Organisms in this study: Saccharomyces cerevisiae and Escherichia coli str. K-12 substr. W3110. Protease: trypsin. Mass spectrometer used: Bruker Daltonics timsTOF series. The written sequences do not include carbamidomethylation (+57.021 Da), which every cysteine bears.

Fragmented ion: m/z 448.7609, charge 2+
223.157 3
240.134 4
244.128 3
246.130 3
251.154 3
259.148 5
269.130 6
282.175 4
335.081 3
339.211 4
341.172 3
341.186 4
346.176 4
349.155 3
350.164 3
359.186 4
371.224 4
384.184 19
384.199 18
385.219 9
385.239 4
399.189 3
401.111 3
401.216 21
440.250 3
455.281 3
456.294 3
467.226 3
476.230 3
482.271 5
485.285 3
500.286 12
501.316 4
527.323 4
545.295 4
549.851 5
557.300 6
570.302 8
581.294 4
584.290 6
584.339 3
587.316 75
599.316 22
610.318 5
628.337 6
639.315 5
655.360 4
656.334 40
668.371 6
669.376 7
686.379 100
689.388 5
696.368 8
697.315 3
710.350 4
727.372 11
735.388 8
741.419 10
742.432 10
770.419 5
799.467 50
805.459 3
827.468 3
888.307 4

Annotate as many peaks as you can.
{"401.216": "y3", "500.286": "y4", "587.316": "y5", "686.379": "y6", "799.467": "y7", "384.184": "y3-NH3", "482.271": "y4-H2O", "668.371": "y6-H2O", "440.250": "p-NH3++"}

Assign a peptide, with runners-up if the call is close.
PIVSVPER, very high

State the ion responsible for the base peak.
The signal at m/z 686.379 corresponds to y6, namely the last 6 residues (VSVPER), charge 1+.

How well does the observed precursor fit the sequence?
With a calculated m/z of 448.7636, the error comes to -6.1 ppm.

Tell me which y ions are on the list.
y3, y4, y5, y6 and y7.